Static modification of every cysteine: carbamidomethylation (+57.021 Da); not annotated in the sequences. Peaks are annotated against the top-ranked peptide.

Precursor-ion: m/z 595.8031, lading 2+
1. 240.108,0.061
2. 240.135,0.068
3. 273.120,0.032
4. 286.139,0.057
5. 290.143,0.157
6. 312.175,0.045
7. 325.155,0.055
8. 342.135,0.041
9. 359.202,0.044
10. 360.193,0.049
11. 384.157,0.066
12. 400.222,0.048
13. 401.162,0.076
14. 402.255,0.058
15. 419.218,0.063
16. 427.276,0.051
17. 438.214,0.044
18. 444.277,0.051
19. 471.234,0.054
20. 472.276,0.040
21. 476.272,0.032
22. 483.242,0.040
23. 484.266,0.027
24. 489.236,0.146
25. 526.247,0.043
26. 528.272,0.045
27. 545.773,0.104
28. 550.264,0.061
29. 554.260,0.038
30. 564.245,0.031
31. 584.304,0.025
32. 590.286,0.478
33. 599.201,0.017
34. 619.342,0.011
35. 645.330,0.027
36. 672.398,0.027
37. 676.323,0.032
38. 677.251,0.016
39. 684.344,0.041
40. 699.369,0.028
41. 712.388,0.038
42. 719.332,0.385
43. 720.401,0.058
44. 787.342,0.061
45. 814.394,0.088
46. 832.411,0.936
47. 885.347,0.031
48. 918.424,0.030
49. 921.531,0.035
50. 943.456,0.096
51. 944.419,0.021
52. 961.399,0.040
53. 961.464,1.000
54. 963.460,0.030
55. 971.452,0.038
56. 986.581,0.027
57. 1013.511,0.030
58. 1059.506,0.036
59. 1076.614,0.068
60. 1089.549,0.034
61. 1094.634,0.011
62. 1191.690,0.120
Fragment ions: 290.143: y2+ +DR, 489.236: y4+ +AQ, 590.286: y5+ +T, 719.332: y6+ +E, 832.411: y7+ +L, 961.464: y8+ +E, 1089.549: y9+ +K, 472.276: b4+, 273.120: y2-NH3+, 471.234: y4-H2O+, 814.394: y7-H2O+, 943.456: y8-H2O+, 944.419: y8-NH3+, 584.304: b5-NH3+, 684.344: b6-H2O+, 444.277: a4+
Best candidate: TKELETAQDR
Estimated confidence: confident, 99%
Chemical formula: C48H83N15O20
Calculated monoisotopic mass: 1189.5939 Da
Matched intensity: 63%
Backbone bonds with an ion: 7 of 9
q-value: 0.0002
Observed mass: 1189.592 Da

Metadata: Source species: Mus musculus. The sample: material: sperm from caudal epididymis; time: 8 weeks old; multiplexed genotypes: Tmem232 knockout and wild type. The sample was digested using trypsin. The instrument in this experiment was timsTOF Pro. Fragment m/z values are singly charged equivalents where a charge could be assigned, and as recorded otherwise.